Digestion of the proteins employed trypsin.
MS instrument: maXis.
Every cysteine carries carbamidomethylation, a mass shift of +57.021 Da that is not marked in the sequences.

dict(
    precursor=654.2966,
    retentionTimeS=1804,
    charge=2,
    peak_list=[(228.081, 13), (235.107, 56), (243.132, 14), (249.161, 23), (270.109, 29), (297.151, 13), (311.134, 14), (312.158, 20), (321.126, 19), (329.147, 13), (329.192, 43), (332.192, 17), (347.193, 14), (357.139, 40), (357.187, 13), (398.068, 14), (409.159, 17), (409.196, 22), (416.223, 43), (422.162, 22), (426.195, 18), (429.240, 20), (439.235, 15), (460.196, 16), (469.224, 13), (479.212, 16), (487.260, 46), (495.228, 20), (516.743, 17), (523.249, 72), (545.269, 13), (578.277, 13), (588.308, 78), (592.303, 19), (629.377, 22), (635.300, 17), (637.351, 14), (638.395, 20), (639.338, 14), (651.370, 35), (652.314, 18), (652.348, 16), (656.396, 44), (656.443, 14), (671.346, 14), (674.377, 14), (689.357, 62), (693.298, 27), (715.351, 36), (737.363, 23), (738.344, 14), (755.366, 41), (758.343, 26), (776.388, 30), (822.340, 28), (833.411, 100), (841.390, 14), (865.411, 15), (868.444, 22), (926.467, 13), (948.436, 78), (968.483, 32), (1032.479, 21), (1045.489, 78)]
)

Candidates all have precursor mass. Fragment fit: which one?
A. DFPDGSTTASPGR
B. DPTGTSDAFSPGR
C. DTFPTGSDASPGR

DFPDGSTTASPGR, listed as A.

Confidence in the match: 0.99
Ions assigned: {"a2": 235.107, "internal PDG": 270.109, "y3": 329.192, "internal PDGS": 357.139, "y4": 416.223, "y5": 487.260, "y11²⁺": 523.249, "y6": 588.308, "y7-H2O": 671.346, "y7": 689.357, "y8": 776.388, "y9": 833.411, "y10": 948.436, "y11": 1045.489}